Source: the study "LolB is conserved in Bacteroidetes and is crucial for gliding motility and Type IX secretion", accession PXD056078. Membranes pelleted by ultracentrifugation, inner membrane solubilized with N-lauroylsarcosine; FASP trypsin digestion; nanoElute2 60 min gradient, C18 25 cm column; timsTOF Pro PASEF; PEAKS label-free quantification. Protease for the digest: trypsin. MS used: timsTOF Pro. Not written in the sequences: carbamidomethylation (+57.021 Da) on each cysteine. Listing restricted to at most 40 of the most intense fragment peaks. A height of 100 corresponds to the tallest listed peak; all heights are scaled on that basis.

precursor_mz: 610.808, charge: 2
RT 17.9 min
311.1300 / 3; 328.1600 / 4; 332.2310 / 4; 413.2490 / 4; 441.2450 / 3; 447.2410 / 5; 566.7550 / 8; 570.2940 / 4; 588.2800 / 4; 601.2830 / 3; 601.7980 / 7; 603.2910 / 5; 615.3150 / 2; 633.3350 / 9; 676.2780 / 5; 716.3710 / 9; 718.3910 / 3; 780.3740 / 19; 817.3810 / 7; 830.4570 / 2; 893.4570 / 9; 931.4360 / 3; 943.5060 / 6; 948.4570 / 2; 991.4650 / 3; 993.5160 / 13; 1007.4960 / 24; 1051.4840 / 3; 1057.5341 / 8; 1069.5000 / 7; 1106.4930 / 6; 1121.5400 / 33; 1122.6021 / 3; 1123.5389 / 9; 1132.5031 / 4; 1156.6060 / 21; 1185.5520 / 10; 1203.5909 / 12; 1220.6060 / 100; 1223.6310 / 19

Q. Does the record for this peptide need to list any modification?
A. Yes (oxidation on M5).

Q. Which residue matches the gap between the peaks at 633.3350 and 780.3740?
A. Between the peaks lies a gap of 147.0390, matching methionine (M) with oxidation, for which the residue mass is 147.0354.

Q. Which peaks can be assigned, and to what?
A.
332.23 y3 +GKK
633.34 y5 +WD
780.37 y6 +M(+15.99)
893.46 y7 +L
1007.50 y8 +N
1121.54 y9 +N
328.16 b3 +VNN
441.25 b4 +L
588.28 b5 +M(+15.99)
716.37 y6-CH4SO
413.25 a4
601.80 precursor-H2O 2+
1220.61 precursor

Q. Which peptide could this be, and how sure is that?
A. VNNLM(+15.99)WDGKK (confidence 99%)

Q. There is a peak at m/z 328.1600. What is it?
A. The m/z 328.1600 peak is b3, meaning the first 3 residues (VNN), charge 1+.